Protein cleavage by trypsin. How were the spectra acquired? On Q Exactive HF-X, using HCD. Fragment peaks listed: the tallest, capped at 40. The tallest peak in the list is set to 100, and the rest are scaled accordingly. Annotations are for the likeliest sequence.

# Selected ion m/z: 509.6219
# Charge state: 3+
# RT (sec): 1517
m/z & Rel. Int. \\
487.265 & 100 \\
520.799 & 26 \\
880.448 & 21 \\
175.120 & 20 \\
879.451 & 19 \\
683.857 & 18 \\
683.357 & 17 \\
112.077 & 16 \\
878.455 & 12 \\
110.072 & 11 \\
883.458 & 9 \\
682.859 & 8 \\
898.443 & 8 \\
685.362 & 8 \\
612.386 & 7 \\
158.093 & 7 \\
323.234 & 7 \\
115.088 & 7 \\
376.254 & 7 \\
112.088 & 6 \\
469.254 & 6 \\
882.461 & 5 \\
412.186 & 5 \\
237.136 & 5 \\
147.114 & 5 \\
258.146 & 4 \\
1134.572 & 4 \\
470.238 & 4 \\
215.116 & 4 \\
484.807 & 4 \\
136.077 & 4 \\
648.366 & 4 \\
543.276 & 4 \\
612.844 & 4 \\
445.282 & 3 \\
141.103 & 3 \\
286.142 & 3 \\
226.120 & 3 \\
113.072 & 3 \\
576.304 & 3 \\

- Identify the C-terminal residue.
  Arginine (R)

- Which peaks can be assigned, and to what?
  175.120 = y_1, 487.265 = y_5, 898.443 = y_9, 576.304 = y_11^2+, 376.254 = b_1, 520.799 = b_7^2+, 612.844 = b_9^2+, 648.366 = b_10^2+, 158.093 = y_1-NH3, 215.116 = y_2-NH3, 469.254 = y_5-H2O, 470.238 = y_5-NH3, 1134.572 = y_11-NH3, 612.386 = b_3-NH3, 226.120 = internal-PQ, 412.186 = internal-PQAD, 112.088 = Imm-R-NH3

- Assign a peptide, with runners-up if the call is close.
  1) (+304.21)-APRPQADPSAGR [99%]